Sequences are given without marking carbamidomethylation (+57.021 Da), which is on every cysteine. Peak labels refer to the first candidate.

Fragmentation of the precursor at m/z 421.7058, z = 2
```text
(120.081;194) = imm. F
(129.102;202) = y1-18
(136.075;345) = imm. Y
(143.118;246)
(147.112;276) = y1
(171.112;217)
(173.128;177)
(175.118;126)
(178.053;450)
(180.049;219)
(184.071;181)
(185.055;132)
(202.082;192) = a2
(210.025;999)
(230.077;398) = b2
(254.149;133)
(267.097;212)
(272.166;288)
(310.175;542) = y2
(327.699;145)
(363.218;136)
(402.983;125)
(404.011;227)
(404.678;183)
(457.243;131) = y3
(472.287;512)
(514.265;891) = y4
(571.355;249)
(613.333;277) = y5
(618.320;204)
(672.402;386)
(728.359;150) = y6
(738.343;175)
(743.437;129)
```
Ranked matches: {"NDVGFYK": "near certain"}
Modifications: none | Theoretical neutral mass: 841.3970 Da | Mass error: +0.0 ppm | Measured neutral mass: 841.397 Da

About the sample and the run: Experimental condition: material: biological traces on historical clothing; extract: SDS-PAGE single band, trypsin digest. For digestion, trypsin was used. Acquired on Orbitrap Astral.